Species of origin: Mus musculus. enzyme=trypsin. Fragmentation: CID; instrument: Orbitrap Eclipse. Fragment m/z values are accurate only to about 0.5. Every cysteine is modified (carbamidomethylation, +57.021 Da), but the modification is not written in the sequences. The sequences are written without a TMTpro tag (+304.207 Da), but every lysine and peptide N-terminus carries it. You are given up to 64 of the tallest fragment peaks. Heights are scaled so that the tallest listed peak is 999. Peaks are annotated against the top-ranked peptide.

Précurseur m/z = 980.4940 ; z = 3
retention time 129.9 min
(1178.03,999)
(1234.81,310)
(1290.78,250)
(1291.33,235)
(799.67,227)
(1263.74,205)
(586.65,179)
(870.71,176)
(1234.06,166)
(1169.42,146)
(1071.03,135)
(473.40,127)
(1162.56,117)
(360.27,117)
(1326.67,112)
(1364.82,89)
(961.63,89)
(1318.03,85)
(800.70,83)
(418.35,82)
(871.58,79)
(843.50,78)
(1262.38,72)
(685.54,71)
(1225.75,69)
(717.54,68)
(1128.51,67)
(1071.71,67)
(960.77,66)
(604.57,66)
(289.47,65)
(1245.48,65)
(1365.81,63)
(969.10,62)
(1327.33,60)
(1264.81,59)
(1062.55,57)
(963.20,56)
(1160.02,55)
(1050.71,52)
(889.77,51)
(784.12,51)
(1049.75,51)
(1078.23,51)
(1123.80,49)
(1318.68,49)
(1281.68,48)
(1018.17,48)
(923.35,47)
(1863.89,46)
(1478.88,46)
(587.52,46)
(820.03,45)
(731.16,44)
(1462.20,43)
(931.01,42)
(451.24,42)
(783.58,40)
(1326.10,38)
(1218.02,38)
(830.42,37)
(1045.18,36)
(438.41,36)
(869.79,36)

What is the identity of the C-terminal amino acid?
Arginine, symbol R.

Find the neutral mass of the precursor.
Applying (m/z − 1.00728) × 3 yields 2938.460 Da.

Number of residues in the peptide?
A total of 24 residues.

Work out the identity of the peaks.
[(289.47, "y2"), (360.27, "y3"), (418.35, "b1"), (473.40, "y4"), (586.65, "y5"), (587.52, "y5 isotope"), (604.57, "b2"), (685.54, "y6"), (717.54, "b3"), (799.67, "y7"), (800.70, "y7 isotope"), (870.71, "y8"), (889.77, "b5"), (1049.75, "b6"), (1071.03, "b17(2+) or y10"), (1178.03, "b19(2+)"), (1234.06, "b20(2+)"), (1263.74, "b8"), (1264.81, "b8 isotope"), (1290.78, "b21(2+)"), (1318.03, "y12 or b22-NH3(2+)"), (1364.82, "b9"), (1365.81, "b9 isotope"), (1478.88, "b10")]

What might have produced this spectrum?
1) LWLGDCDVTNSGCSSLANVLLANR (99%)

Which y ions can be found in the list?
y2, y3, y4, y5, y6, y7 and y8.

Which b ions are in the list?
b1, b2, b3, b5, b6, b8, b9, b10, b19, b20 and b21.

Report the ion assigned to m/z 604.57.
The m/z 604.57 peak is b2, meaning the first 2 residues (LW), charge 1+.

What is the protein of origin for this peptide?
Ribonuclease inhibitor (Rnh1, Q91VI7), residues 370 to 393.